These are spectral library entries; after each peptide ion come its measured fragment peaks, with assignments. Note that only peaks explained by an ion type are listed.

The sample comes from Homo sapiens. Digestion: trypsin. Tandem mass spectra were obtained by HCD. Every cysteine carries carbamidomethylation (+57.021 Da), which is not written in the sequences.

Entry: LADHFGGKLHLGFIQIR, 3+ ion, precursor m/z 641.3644
110.071 [43] "H immonium"
120.081 [8] "F immonium"
157.133 [12] "a(2)"
158.092 [2] "y(1)-17"
175.119 [16] "y(1)"
185.128 [7] "b(2)"
187.071 [6] "int. AD"
223.155 [7] "int. LH-28"
225.098 [25] "int. DH-28"
242.148 [2] "int. IQ"
251.150 [14] "int. LH"
253.093 [19] "int. DH"
257.139 [5] "int. HF-28"
285.133 [6] "int. HF"
288.202 [2] "y(2)"
300.154 [4] "b(3)"
318.181 [2] "int. LGF"
324.129 [9] "int. ADH"
356.229 [2] "int. GGKL"
399.232 [2] "y(3)-17"
400.160 [5] "int. DHF"
409.219 [16] "a(4)"
416.261 [5] "y(3)"
437.213 [16] "b(4)"
492.295 [16] "y(8)(2+)"
529.344 [8] "y(4)"
529.781 [4] "b(10)-18(2+)"
538.785 [21] "b(10)(2+)"
541.646 [12] "y(14)(3+)"
556.287 [13] "a(5)"
579.991 [10] "y(15)(3+)"
580.325 [12] "y(15)(3+) iso1"
584.284 [11] "b(5)"
595.327 [14] "b(11)(2+)"
603.667 [5] "y(16)(3+)"
623.837 [6] "b(12)(2+)"
635.365 [2] "prec-18(3+)"
635.692 [7] "prec-17(3+)"
669.902 [23] "y(12)(2+)"
676.408 [13] "y(5)"
697.370 [4] "b(13)(2+)"
733.434 [100] "y(6)"
743.437 [26] "y(13)(2+)"
743.939 [35] "y(13)(2+) iso1"
811.967 [6] "y(14)(2+)"
812.476 [9] "y(14)(2+) iso1"
846.519 [65] "y(7)"
869.484 [8] "y(15)(2+)"
905.004 [2] "y(16)(2+)"
921.495 [6] "b(9)-18"
939.509 [2] "b(9)"
983.577 [21] "y(8)"
1096.659 [6] "y(9)"
1338.800 [2] "y(12)"
Estimated confidence: almost certain, 99%

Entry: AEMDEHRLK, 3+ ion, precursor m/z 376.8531
102.055 [62] "E immonium"
104.052 [35] "M immonium"
110.071 [26] "H immonium"
129.102 [28] "y(1)-18"
130.086 [16] "y(1)-17"
147.113 [26] "y(1)"
173.092 [100] "a(2)"
201.086 [31] "b(2)"
217.082 [4] "int. DE-28"
219.080 [11] "int. MD-28"
245.077 [7] "int. DE"
247.074 [18] "int. MD"
260.197 [7] "y(2)"
277.183 [8] "y(4)(2+)"
332.698 [9] "y(5)-18(2+)"
333.195 [4] "y(5)-17(2+)"
341.705 [12] "y(5)(2+)"
390.209 [5] "y(6)-18(2+)"
399.218 [18] "y(6)(2+)"
416.300 [18] "y(3)"
464.736 [42] "y(7)(2+)"
520.251 [26] "y(8)-18(2+)"
529.256 [19] "y(8)(2+)"
553.357 [32] "y(4)"
682.399 [29] "y(5)"
797.426 [70] "y(6)"
Estimated confidence: almost certain, 99%

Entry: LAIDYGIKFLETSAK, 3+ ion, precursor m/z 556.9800
120.081 [53] "F immonium"
129.103 [79] "y(1)-18"
130.087 [15] "y(1)-17"
136.076 [33] "Y immonium"
147.113 [30] "y(1)"
157.134 [100] "a(2)"
185.129 [32] "b(2)"
218.149 [8] "y(2)"
229.118 [9] "int. ID"
336.118 [12] "int. DYG"
406.229 [16] "y(4)"
449.200 [11] "int. IDYG"
535.274 [9] "y(5)"
628.848 [45] "y(11)(2+)"
686.359 [31] "y(12)(2+)"
742.903 [17] "y(13)(2+)"
778.414 [11] "y(14)(2+)"
795.417 [48] "y(7)"
923.520 [16] "y(8)"
1093.616 [13] "y(10)"
Estimated confidence: almost certain, 99%